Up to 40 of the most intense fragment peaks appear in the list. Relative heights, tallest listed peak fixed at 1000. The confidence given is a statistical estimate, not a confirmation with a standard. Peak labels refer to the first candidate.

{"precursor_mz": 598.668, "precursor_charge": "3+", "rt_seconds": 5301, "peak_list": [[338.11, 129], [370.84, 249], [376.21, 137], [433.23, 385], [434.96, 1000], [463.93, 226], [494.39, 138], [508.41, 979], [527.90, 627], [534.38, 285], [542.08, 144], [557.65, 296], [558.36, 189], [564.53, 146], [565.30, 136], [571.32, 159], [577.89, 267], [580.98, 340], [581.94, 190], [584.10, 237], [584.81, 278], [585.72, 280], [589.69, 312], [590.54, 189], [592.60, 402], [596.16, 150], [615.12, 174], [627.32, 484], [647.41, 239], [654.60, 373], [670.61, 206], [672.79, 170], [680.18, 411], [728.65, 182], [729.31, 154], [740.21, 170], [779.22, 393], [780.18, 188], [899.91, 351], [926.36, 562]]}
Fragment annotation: 338.11 [y2] | 680.18 [y5] | 779.22 [y6] | 926.36 [y7] | 463.93 [y7^2] | 527.90 [y8^2] | 584.10 [y9^2] | 627.32 [b3] | 740.21 [b4] | 370.84 [b4^2] | 434.96 [b5^2] | 508.41 [b6^2] | 557.65 [b7^2] | 615.12 [b8^2] | 672.79 [b9^2] | 729.31 [b10^2] | 433.23 [y3-H2O] | 592.60 [prec-H2O^3] | 780.18 [y6 M+1]
Interpretation: (tmt)-HFIIQFVDNLYR
Estimated confidence: confident, 99%
Modifications: a TMT 6/10/11-plex tag on the N-terminus; Formula: C83[13C]4H129N20[15N]O20; Calculated mass: 1792.9827 Da; Cleavages seen: 8 of 11; Precursor neutral mass: 1792.982 Da

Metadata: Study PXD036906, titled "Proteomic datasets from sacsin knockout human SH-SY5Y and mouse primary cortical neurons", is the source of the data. The specimen is from Mus musculus. The sample was digested using trypsin. Fragmentation by CID. Low-resolution MS/MS; allow 0.5 m/z on fragment masses.